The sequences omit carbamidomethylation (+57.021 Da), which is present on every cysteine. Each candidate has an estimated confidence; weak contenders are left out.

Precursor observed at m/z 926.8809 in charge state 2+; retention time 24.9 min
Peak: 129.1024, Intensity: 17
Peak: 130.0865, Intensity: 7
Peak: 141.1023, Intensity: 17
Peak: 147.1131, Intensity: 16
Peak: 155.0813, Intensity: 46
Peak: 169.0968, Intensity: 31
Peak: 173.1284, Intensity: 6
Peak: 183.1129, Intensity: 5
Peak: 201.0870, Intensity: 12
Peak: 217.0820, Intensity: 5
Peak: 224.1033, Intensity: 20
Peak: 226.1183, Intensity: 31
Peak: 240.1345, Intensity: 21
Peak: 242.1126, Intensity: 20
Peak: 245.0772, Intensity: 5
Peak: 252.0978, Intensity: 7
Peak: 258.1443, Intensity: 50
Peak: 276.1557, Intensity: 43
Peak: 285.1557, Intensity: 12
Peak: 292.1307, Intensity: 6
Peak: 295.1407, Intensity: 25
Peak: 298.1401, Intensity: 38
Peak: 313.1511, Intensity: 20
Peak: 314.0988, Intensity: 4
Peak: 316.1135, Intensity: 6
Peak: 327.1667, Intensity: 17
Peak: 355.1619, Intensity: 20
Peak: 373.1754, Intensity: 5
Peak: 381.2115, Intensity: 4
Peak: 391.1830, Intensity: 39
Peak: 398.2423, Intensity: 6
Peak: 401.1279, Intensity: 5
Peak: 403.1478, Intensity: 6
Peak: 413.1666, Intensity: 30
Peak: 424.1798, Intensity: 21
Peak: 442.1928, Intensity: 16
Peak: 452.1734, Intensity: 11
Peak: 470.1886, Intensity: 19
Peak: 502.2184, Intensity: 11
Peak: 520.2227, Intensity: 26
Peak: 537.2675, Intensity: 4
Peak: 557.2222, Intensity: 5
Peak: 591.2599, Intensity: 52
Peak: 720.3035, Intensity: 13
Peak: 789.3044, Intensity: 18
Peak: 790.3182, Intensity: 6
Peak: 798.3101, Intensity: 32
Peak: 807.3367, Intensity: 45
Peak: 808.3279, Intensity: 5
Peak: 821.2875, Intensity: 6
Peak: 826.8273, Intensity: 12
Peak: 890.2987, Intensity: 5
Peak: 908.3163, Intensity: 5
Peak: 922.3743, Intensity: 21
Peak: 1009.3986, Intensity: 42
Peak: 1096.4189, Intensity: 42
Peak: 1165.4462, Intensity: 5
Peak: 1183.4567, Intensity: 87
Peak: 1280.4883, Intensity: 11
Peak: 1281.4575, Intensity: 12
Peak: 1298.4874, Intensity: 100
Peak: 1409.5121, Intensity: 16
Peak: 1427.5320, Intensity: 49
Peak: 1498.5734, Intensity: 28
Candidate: LSGPAEDSSSDSEAEDEK
Assignment confidence: 0.99
Molecular formula: C72H113N19O38
Precursor error: -1.2 ppm
Bond coverage: 16 of 17
Protein match: Calcium-binding and coiled-coil domain-containing protein 1 (CALCOCO1, Q9P1Z2)
Organism: Homo sapiens
Specificity: one end was not made by the enzyme
Residues whose order the peaks leave open: L1-S2
Peak annotations: 147.11 -> y1, 276.16 -> y2, 391.18 -> y3, 520.22 -> y4, 591.26 -> y5, 720.30 -> y6, 807.34 -> y7, 922.37 -> y8, 1009.40 -> y9, 1096.42 -> y10, 1183.46 -> y11, 1298.49 -> y12, 1427.53 -> y13, 1498.57 -> y14, 798.31 -> y15++, 826.83 -> y16++, 258.14 -> b3, 129.10 -> y1-H2O, 130.09 -> y1-NH3, 373.18 -> y3-H2O, 502.22 -> y4-H2O, 790.32 -> y7-NH3, 1165.45 -> y11-H2O, 1280.49 -> y12-H2O, 1281.46 -> y12-NH3, 1409.51 -> y13-H2O, 789.30 -> y15-H2O++, 183.11 -> b2-H2O, 240.13 -> b3-H2O, 537.27 -> b6-H2O, 173.13 -> a2, 141.10 -> int(PA-CO), 155.08 -> int(GP), 169.10 -> int(PA), 201.09 -> int(AE), 217.08 -> int(SE), 224.10 -> int(SGP-H2O), 226.12 -> int(GPA), 242.11 -> int(SGP), 245.08 -> int(ED), 298.14 -> int(PAE), 313.15 -> int(SGPA), 316.11 -> int(AED), 355.16 -> int(GPAE), 403.15 -> int(AEDS), 413.17 -> int(PAED)

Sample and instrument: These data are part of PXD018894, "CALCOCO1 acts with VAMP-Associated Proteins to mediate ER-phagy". Material from Homo sapiens was analysed. Experimental condition: strain: Flp-In T-REx HEK293; material: cell lysate; genotype: stable expression of EGFP-CALCOCO1; treatment: bait: EGFP-CALCOCO1; extract: GFP immunoprecipitate. Proteolytic enzyme: trypsin. Recorded with HCD fragmentation (instrument: Q Exactive).